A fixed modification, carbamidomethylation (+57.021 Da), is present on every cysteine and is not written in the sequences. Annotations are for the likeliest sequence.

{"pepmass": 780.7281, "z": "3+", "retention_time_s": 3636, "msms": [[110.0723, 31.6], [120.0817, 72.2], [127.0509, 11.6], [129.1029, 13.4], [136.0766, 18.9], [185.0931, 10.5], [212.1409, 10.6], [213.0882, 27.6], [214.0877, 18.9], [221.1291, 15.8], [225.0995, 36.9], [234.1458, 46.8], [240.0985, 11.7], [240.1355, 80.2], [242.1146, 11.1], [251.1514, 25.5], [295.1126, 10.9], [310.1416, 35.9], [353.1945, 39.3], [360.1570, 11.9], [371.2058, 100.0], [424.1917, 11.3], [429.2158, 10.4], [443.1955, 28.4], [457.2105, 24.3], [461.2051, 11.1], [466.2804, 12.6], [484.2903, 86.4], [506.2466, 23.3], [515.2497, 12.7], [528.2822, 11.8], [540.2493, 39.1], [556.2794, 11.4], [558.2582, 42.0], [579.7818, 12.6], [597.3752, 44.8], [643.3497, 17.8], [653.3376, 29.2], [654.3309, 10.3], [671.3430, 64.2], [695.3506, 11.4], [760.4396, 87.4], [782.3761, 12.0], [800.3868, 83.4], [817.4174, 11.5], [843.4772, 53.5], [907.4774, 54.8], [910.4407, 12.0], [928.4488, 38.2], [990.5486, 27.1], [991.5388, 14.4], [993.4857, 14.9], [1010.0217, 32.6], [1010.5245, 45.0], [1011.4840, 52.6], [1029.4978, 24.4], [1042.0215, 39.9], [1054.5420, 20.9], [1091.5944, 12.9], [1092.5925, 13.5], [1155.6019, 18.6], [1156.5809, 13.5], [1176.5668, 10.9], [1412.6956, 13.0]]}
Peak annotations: imm(H) (110.0723) | imm(F) (120.0817) | b2-H2O (127.0509) | y1-H2O (129.1029) | imm(Y) (136.0766) | int PD-CO (185.0931) | int PD (213.0882) | int HS (225.0995) | y2 (234.1458) | b3-H2O (240.1355) | int IH (251.1514) | int FM[Oxidation] (295.1126) | int PPD (310.1416) | y3-H2O (353.1945) | int PDF (360.1570) | y3 (371.2058) | int M[Oxidation]YI (424.1917) | int PPDF (457.2105) | int PDFT (461.2051) | y4-H2O (466.2804) | y4 (484.2903) | int PPDFT (558.2582) | y5 (597.3752) | int PPDFTI (671.3430) | y6 (760.4396) | y7-CH4SO (843.4772) | y7 (907.4774) | y8-CH4SO (990.5486) | y16++ (993.4857) | y17-CH4SO++ (1010.0217) | y17-CH4SO++ isotope (1010.5245) | y17++ (1042.0215) | y8 (1054.5420) | y9-CH4SO (1091.5944) | y9-CH4SO isotope (1092.5925) | y9 (1155.6019) | y11 (1412.6956)
Proposed peptide: GSLPPDFTIEQTFM[Oxidation]YIIHSK (confidence 0.99)
Mass error: +5.0 ppm
Intensity explained: 70%
From protein: Zinc finger and BTB domain-containing protein 39 (ZBTB39, O15060)
Location: 685-704
Protein's organism: Homo sapiens
Observed mass: 2339.162 Da
Stretches of unproven order: G1-L3, P5-I9, E10-Q11, S19-K20

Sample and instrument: Species of origin: Homo sapiens. Enzymatic digestion was performed using trypsin. Fragmentation method: HCD.